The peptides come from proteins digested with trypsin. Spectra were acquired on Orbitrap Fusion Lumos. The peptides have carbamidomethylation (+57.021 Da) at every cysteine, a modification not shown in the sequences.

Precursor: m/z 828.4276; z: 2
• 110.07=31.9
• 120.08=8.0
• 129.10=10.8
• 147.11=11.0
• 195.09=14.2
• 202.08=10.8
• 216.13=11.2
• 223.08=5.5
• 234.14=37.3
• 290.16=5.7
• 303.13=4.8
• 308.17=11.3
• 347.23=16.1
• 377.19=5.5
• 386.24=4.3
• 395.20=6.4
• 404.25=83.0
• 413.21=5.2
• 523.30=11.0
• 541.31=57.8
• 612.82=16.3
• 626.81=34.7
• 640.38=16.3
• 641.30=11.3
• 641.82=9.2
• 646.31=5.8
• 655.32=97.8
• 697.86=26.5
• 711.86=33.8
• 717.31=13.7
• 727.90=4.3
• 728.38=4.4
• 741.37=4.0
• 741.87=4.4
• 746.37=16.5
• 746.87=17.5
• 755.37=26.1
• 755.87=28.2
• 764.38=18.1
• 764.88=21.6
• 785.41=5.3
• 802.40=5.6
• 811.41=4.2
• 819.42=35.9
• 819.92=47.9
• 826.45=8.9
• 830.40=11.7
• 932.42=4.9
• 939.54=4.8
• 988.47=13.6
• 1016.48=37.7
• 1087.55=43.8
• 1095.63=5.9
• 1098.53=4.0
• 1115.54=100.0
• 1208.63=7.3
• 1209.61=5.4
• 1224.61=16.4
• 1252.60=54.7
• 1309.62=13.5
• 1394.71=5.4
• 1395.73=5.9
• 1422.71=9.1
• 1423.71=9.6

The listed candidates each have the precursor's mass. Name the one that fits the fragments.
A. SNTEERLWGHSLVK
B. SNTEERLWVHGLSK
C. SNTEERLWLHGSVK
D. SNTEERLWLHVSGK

B, namely SNTEERLWVHGLSK. For the b and y ions, the match counts are 12 for A, 22 for B, 12 for C and 12 for D.

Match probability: 99%
Fragment ions:
| m/z | ion |
|---|---|
| 1115.54 | b9 |
| 655.32 | b11++ |
| 404.25 | y4 |
| 541.31 | y5 |
| 1252.60 | b10 |
| 819.92 | prec-NH3++ |
| 1087.55 | a9 |
| 1016.48 | b8 |
| 234.14 | y2 |
| 819.42 | prec-H2O++ |
| 626.81 | b10++ |
| 711.86 | b12++ |
| 110.07 | imm. H |
| 755.87 | b13++ iso1 |
| 755.37 | b13++ |
| 746.87 | b13-H2O++ iso1 |
| 746.37 | b13-H2O++ |
| 1224.61 | a10 |
| 640.38 | y6 |
| 347.23 | y3 |
| 195.09 | internal-HG |
| 717.31 | b6 |
| 988.47 | a8 |
| 1309.62 | b11 |
| 830.40 | b7 |
| 308.17 | internal-HGL |
| 216.13 | y2-H2O |
| 147.11 | y1 |
| 523.30 | y5-H2O |
| 202.08 | b2 |
| 129.10 | y1-H2O |
| 1423.71 | b12 iso1 |
| 1422.71 | b12 |
| 826.45 | y7 |
| 395.20 | internal-HGLS |
| 1095.63 | y9 |
| 646.31 | b11-H2O++ |
| 802.40 | a7 |
| 1394.71 | a12 |
| 939.54 | y8 |
| 303.13 | b3 |
| 386.24 | y4-H2O |